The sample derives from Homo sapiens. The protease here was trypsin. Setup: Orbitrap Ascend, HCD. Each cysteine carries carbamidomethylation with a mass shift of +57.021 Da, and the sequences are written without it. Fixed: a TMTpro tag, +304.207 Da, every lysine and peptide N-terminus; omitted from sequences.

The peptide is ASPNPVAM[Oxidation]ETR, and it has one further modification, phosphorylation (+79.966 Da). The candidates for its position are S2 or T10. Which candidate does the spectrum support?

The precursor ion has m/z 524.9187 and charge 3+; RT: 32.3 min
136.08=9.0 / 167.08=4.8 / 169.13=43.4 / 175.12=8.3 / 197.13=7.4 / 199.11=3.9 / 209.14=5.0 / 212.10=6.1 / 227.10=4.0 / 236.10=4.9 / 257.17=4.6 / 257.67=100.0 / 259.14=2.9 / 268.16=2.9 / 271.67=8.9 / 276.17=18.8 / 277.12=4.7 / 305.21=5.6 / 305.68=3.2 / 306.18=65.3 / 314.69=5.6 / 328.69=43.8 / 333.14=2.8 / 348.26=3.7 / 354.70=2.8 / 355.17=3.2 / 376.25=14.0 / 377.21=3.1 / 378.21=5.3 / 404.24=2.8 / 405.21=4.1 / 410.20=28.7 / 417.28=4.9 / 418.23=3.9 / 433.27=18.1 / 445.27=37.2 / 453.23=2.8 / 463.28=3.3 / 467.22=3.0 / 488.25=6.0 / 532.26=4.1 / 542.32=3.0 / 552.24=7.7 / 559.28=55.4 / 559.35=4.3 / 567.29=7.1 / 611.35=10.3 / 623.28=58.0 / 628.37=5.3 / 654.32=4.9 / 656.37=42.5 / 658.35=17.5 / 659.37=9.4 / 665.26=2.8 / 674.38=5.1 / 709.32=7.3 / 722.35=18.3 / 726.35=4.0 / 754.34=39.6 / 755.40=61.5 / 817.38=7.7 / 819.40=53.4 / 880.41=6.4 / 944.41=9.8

The answer is S2, corresponding to AS[Phospho]PNPVAM[Oxidation]ETR. Take y5 at 623.28, b4 at 754.34 and y7 at 819.40: this evidence fits S2 and not T10.

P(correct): 99%
Interpreted peaks:
ion	m/z
y1	175.12
y2	276.17
y3	405.21
y4	552.24
y5	623.28
y6	722.35
y7	819.40
y7^2+	410.20
y8^2+	467.22
b1	376.25
b4	754.34
y2-NH3	259.14
y4-CH4SO	488.25
y5-CH4SO	559.28
y6-CH4SO	658.35
y7-CH4SO	755.40
y7-CH4SO^2+	378.21
b2-H3PO4	445.27
b3-H3PO4	542.32
b4-H3PO4	656.37
a1	348.26
a4	726.35
int(PVA)	268.16
cleaved tag	305.21